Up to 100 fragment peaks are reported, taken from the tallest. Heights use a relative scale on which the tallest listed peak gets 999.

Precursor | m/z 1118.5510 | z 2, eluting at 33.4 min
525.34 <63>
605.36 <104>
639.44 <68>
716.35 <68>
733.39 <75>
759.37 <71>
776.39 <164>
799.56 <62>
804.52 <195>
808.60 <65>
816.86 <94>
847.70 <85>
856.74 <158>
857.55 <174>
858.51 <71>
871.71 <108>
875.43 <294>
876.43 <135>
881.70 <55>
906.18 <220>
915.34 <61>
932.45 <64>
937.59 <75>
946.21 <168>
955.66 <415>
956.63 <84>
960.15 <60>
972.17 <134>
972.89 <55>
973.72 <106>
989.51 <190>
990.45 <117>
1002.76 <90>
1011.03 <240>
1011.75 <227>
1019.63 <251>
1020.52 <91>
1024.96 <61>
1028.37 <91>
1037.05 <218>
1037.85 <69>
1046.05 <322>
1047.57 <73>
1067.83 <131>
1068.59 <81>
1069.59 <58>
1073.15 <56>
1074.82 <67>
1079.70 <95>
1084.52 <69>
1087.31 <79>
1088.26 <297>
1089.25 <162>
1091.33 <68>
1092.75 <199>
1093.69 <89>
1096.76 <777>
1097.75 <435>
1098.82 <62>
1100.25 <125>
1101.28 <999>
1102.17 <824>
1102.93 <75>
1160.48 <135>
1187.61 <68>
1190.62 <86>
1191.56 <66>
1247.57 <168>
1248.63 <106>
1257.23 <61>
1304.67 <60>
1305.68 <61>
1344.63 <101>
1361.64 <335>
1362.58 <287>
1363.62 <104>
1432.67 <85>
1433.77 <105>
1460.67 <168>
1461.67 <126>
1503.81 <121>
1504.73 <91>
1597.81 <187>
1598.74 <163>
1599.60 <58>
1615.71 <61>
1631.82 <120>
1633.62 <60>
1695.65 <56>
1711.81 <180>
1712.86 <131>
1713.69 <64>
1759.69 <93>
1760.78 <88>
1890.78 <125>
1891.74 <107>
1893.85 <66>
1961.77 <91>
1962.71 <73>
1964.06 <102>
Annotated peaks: 605.36 = y5+, 733.39 = y6+ +Q, 804.52 = y7+ +A, 932.45 = y8+ +Q, 1160.48 = y10+ +NN, 1247.57 = y11+ +S, 1361.64 = y12+ +N, 1460.67 = y13+ +V, 1597.81 = y14+ +H, 799.56 = y14++, 1711.81 = y15+ +N, 906.18 = y16++ +V, 955.66 = y17++ +V, 1019.63 = y18++ +Q, 525.34 = b5+, 639.44 = b6+ +N, 776.39 = b7+ +H, 875.43 = b8+ +V, 989.51 = b9+ +N, 1190.62 = b11+ +SN, 1304.67 = b12+ +N, 1432.67 = b13+ +Q, 1503.81 = b14+ +A, 1631.82 = b15+ +Q, 1759.69 = b16+ +Q, 1890.78 = b17+ +M, 1961.77 = b18+ +A, 716.35 = y6-NH3+, 915.34 = y8-NH3+, 1344.63 = y12-NH3+, 759.37 = b7-NH3+, 857.55 = b8-H2O+, 876.43 = b8+ isotope, 990.45 = b9+ isotope, 1191.56 = b11+ isotope, 1248.63 = y11+ isotope, 1305.68 = b12+ isotope, 1362.58 = y12+ isotope, 1461.67 = y13+ isotope, 1504.73 = b14+ isotope, 1598.74 = y14+ isotope, 1712.86 = y15+ isotope, 1760.78 = b16+ isotope, 1891.74 = b17+ isotope, 1962.71 = b18+ isotope
Suggested sequence: TPQVVNHVNSNNQAQQMAQK
ID confidence: 0.99
Precursor error: +2.7 ppm
Explained intensity: 42%
Bond coverage: 17 of 19
Precursor neutral mass: 2235.087 Da
Peptide ends: one end was not made by the enzyme
Residues whose order the peaks leave open: T1-P2, Q19-K20

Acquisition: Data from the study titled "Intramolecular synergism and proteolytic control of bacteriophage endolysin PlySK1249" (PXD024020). Species listed for the study: Streptococcus agalactiae FSL S3-026 and Streptococcus dysgalactiae subsp. equisimilis SK1249. The protease here was trypsin. Low-resolution MS/MS; allow 0.5 m/z on fragment masses.